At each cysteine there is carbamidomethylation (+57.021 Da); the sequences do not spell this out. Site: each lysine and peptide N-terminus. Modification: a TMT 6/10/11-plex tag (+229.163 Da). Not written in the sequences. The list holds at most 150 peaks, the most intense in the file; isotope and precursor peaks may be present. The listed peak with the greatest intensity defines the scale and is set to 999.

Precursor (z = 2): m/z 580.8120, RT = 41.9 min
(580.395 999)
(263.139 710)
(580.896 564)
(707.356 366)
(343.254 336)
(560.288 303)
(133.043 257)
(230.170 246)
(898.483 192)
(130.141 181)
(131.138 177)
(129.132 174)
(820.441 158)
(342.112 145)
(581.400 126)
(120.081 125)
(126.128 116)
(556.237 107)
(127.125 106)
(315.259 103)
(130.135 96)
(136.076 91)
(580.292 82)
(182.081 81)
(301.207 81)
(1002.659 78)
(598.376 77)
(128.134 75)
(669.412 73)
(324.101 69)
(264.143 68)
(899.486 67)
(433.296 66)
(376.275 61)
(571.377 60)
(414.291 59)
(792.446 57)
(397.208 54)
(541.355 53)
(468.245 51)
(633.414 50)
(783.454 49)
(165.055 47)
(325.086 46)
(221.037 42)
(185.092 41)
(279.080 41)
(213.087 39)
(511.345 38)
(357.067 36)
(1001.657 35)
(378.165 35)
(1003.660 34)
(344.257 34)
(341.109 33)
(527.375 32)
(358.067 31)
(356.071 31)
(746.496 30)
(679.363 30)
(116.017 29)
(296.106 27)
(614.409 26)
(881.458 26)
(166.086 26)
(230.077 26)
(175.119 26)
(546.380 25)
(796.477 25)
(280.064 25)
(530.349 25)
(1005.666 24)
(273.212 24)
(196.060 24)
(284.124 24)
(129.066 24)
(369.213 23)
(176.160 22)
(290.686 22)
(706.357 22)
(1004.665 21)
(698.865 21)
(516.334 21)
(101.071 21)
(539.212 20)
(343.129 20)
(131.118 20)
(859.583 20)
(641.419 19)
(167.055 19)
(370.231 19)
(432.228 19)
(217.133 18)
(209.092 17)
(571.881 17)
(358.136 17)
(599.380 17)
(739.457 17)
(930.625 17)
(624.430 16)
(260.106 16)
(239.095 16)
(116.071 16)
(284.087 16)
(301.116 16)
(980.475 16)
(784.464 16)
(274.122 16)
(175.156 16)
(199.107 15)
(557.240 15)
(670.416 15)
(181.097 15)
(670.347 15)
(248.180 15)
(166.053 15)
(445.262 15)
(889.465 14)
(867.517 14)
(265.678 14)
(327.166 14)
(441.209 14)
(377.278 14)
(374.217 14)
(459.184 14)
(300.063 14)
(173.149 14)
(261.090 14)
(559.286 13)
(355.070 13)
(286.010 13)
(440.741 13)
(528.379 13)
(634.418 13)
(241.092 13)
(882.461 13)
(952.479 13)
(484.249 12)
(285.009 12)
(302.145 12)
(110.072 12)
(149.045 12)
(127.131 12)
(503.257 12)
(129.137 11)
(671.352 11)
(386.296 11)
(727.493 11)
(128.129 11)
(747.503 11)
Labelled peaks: y_1 = 166.086; y_2 = 263.139; y_3 = 378.165; b_1 = 343.254; b_3 = 541.355; b_4 = 598.376; b_5 = 669.412; b_6 = 783.454; b_7 = 898.483; b_7-NH3 = 881.458; a_1 = 315.259; a_5 = 641.419; internal AND = 301.116; internal PTGA = 327.166; internal GAND = 358.136; internal PTGAN = 441.209; internal PTGAND = 556.237; Imm-F = 120.081; whole tag = 230.170; reporter ion = 126.128; reporter ion = 127.125; reporter ion = 127.131; reporter ion = 128.129; reporter ion = 128.134; reporter ion = 129.132; reporter ion = 129.137; reporter ion = 130.135; reporter ion = 130.141; reporter ion = 131.138; y_2 M+1 = 264.143; b_1 M+1 = 344.257; internal PTGAND M+1 = 557.240; b_4 M+1 = 599.380; b_5 M+1 = 670.416; b_6 M+1 = 784.464; b_7-NH3 M+1 = 882.461; b_7 M+1 = 899.486
Peptide: IPTGANDPF (firm, 99%)
Modified residues: only the fixed ones
Calculated monoisotopic mass: 1159.6076 Da
Precursor mass error: +1.6 ppm
Explained intensity: 37%
Bonds covered: 7 of 8
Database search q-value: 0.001
From protein: Glycine--tRNA ligase beta subunit (glyS, A0A6M4X901)
Position in protein: 468-476
Protein's organism: Oceanidesulfovibrio marinus
Peptide ends: one end was not made by the enzyme
Order taken from the database: P2-T3

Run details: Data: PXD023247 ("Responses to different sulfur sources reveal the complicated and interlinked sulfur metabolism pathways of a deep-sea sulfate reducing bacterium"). The sample was obtained from Oceanidesulfovibrio marinus. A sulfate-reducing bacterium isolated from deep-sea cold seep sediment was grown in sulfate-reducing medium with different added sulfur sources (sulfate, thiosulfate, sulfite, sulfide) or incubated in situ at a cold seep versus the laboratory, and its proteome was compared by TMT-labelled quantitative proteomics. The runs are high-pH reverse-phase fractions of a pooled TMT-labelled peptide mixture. The sample: run type: fraction series; strain: CS1; material: cells. Digestion: trypsin. The fragmentation method was HCD, and the measurements were made on Q Exactive Plus.